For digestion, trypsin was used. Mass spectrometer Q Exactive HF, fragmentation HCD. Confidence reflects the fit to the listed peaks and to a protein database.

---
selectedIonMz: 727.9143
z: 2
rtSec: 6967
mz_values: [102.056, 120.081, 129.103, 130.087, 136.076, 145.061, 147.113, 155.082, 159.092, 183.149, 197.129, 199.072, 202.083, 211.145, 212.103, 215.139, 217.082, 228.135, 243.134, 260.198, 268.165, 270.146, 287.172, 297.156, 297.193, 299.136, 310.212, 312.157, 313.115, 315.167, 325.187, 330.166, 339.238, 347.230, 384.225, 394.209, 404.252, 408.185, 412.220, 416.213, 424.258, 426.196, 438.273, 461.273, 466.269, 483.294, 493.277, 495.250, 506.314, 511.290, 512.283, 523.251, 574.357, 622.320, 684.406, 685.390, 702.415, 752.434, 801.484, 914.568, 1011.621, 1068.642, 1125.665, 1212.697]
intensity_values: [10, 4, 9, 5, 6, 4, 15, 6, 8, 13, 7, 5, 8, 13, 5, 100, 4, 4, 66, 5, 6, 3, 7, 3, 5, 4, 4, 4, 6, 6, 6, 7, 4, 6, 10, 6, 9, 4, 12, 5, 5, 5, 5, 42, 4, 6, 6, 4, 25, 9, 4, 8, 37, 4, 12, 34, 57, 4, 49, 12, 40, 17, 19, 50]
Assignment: LESGGPLVQLGGSLK 99%
Elemental formula: C64H111N17O21
Calculated monoisotopic mass: 1453.8140 Da
Backbone bonds with an ion: 13 of 14
Observed mass: 1453.814 Da
Peak annotations: 102.056 = immonium E, 129.103 = y1-H2O, 130.087 = y1-NH3, 145.061 = int(SG), 147.113 = y1, 155.082 = int(GP), 183.149 = int(PL-CO), 199.072 = int(ES-H2O), 202.083 = int(SGG), 211.145 = int(PL), 212.103 = int(GGP), 215.139 = a2, 217.082 = int(ES), 228.135 = int(VQ), 243.134 = b2, 260.198 = y2, 268.165 = int(GPL), 299.136 = int(SGGP), 310.212 = int(PLV), 312.157 = b3-H2O, 315.167 = int(LGGS), 325.187 = int(GGPL), 330.166 = b3, 347.230 = y3, 404.252 = y4, 426.196 = b5-H2O, 438.273 = int(PLVQ), 461.273 = y5, 506.314 = y10^2, 523.251 = b6-H2O, 574.357 = y6, 684.406 = y7-H2O, 685.390 = y7-NH3, 702.415 = y7, 801.484 = y8, 914.568 = y9, 1011.621 = y10, 1068.642 = y11, 1125.665 = y12, 1212.697 = y13